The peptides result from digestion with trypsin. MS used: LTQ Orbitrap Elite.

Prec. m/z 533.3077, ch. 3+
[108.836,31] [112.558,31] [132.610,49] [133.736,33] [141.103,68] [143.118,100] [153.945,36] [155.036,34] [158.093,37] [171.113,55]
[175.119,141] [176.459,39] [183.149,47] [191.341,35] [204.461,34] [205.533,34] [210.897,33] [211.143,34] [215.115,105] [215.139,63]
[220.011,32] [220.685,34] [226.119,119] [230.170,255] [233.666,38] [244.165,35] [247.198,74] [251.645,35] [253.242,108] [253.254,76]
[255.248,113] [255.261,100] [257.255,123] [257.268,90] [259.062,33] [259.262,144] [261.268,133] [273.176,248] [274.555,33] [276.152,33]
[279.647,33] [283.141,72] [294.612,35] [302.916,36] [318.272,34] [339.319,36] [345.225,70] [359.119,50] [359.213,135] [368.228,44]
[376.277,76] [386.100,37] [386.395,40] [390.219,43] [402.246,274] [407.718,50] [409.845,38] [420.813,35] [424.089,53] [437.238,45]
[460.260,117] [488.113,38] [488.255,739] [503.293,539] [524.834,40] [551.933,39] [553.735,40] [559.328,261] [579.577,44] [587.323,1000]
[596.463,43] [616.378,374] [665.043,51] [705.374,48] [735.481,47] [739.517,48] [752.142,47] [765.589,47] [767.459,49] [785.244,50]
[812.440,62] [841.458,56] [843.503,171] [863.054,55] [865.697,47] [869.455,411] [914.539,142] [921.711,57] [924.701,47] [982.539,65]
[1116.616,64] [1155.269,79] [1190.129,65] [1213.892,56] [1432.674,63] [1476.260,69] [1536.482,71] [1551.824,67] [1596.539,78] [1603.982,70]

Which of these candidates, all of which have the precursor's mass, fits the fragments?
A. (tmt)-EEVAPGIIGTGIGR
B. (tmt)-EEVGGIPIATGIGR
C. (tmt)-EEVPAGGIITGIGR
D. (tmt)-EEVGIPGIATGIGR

Option C, (tmt)-EEVPAGGIITGIGR. For the b and y ions, the match counts are 9 for A, 7 for B, 13 for C and 7 for D.

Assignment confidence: 99%
Interpreted peaks:
b3: 587.323
b2: 488.255
y5: 503.293
b7: 869.455
y6: 616.378
y4: 402.246
a3: 559.328
intact tag: 230.170
y9: 843.503
y10: 914.539
y1: 175.119
b1: 359.213
internal PAG: 226.119
a2: 460.260
y2-NH3: 215.115
internal GI-CO: 143.118
internal PAGG: 283.141
y3: 345.225
b8: 982.539
internal IT: 215.139
b6: 812.440
a7: 841.458
internal GI: 171.113
y1-NH3: 158.093